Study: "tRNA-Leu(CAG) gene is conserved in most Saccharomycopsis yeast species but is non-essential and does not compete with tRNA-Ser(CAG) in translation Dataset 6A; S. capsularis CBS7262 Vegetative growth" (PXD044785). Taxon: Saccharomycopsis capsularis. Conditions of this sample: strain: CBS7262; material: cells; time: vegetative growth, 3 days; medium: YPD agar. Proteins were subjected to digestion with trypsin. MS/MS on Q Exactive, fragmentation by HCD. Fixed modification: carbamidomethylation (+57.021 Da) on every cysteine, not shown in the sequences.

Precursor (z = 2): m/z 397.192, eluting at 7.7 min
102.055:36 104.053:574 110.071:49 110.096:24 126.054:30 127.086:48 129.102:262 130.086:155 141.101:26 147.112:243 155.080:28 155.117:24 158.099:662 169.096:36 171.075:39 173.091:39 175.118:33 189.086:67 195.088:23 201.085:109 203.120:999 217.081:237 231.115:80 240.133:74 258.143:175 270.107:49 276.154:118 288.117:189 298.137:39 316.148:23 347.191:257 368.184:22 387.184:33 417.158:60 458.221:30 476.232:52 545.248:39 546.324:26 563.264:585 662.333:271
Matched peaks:
mz,ion
203.12,a2+
563.26,y5+
104.05,Imm-M
662.33,y6+
129.10,y1-H2O+
347.19,y3+
147.11,y1+
217.08,SE internal
288.12,SEA internal
258.14,y2-H2O+
130.09,y1-NH3+
276.15,y2+
201.09,EA internal
231.12,b2+
189.09,SE-CO internal
417.16,SEAE internal
476.23,y4+
270.11,SEA-H2O internal
545.25,y5-H2O+
173.09,EA-CO internal
298.14,VSE-H2O internal
102.06,Imm-E
387.18,VSEA internal
458.22,y4-H2O+
316.15,VSE internal
Leading candidate: MVSEAEK (confidence 99%)
Modifications: none; Formula: C32H56N8O13S; Explained intensity: 80%; Backbone bonds with an ion: 6 of 6; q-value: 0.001; Precursor neutral mass: 792.369 Da; Order not shown by the fragments: none